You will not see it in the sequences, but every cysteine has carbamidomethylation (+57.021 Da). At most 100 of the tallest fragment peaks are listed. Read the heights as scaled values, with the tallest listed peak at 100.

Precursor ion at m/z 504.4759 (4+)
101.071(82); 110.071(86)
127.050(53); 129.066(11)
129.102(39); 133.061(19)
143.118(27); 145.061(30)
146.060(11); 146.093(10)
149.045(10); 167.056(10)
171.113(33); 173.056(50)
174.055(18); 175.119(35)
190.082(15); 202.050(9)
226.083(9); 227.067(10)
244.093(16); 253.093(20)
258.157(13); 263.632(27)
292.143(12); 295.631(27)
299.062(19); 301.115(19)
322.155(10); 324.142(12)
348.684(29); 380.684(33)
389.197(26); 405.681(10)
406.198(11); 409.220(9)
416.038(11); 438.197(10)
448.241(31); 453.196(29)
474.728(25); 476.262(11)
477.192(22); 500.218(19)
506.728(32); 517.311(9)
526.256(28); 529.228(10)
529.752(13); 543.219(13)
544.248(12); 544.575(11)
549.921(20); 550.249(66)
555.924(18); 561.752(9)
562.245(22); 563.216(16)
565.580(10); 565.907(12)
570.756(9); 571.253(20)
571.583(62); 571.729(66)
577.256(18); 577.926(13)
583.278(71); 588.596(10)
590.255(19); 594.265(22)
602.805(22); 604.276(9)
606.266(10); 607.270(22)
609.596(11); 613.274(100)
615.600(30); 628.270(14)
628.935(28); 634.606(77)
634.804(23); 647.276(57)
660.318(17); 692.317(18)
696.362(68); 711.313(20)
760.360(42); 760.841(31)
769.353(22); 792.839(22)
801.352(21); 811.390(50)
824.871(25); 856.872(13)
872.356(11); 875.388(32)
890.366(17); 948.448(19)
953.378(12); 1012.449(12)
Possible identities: {"IGDQW[+31.9898]DKQHDLGHMM[+15.9949]R": 0.75, "IGDQW[+31.9898]DKQHDLGHM[+15.9949]MR": 0.15}
Species: Mus musculus
Matched peaks (first sequence): Imm-Q at 101.07 | Imm-H at 110.07 | a2 at 143.12 | b2 at 171.11 | y1 at 175.12 | y2-CH4SO at 258.16 | y4-CH4SO++ at 263.63 | y5-CH4SO++ at 292.14 | y4++ at 295.63 | internal-GDQ at 301.12 | y2 at 322.16 | y5++ at 324.14 | y6-CH4SO++ at 348.68 | y6++ at 380.68 | y3-CH4SO at 389.20 | b7++ at 438.20 | y3 at 453.20 | y8-CH4SO++ at 474.73 | precursor-NH3++++ at 500.22 | y8++ at 506.73 | y4-CH4SO at 526.26 | b9-H2O++ at 561.75 | b9-NH3++ at 562.25 | b9++ at 570.76 | y13+++ at 577.26 | y5-CH4SO at 583.28 | y4 at 590.26 | y10-CH4SO++ at 602.81 | y14+++ at 615.60 | b10++ at 628.27 | y15+++ at 634.61 | y10++ at 634.80 | y5 at 647.28 | y11-CH4SO++ at 660.32 | y11++ at 692.32 | y6-CH4SO at 696.36 | y6 at 760.36 | y12-CH4SO++ at 769.35 | y12-NH3++ at 792.84 | y12++ at 801.35 | y7-CH4SO at 811.39 | y13-NH3++ at 856.87 | b7 at 875.39 | y8-CH4SO at 948.45 | y8 at 1012.45

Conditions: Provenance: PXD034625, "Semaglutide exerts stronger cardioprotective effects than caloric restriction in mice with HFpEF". Taxonomy: Mus musculus. Sample details: material: blood plasma. Cleavage enzyme: trypsin. Fragmented using HCD.